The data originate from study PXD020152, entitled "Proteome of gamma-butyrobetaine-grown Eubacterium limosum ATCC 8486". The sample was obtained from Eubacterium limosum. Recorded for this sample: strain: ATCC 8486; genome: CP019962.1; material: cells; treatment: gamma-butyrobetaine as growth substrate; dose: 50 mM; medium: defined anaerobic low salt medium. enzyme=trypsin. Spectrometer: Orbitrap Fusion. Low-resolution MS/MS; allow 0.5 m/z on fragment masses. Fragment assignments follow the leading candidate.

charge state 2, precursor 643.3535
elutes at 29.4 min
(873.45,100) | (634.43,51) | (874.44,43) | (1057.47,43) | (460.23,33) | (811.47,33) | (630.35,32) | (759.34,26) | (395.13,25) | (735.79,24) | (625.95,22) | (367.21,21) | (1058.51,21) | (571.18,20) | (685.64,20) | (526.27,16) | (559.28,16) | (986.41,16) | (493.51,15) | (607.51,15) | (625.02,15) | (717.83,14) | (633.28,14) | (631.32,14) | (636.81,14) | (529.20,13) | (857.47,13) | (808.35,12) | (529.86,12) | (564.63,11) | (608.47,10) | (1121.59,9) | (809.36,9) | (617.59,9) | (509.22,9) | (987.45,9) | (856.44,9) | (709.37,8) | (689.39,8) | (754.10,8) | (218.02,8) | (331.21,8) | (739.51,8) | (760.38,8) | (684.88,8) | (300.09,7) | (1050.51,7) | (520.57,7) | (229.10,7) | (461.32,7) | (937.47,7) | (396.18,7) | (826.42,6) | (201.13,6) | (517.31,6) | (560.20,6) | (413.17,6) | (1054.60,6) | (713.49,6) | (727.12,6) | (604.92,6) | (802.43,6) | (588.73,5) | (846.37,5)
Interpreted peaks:
- 218.02: y2
- 331.21: y3
- 460.23: y4
- 559.28: y5
- 630.35: y6
- 759.34: y7
- 873.45: y8
- 986.41: y9
- 1057.47: y10
- 529.20: y10^2+
- 229.10: b2
- 300.09: b3
- 413.17: b4
- 826.42: b8
- 395.13: b4-18
- 509.22: b5-18
- 709.37: b7-18
- 808.35: b8-18
- 937.47: b9-18
- 1050.51: b10-18
- 1121.59: b11-18
- 634.43: p-18^2+
- 461.32: y4 isotope
- 560.20: y5 isotope
- 631.32: y6 isotope
- 760.38: y7 isotope
- 874.44: y8 isotope
- 987.45: y9 isotope
- 1058.51: y10 isotope
Proposed peptide: EVAINEAVELAK (99%)
Modified residues: none
Elemental formula: C56H96N14O20
Calculated monoisotopic mass: 1284.6925 Da
Intensity explained: 57%
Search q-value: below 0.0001
From protein: Transcription antitermination protein NusB (nusB, A0A6N3BBG0)
Species: Eubacterium limosum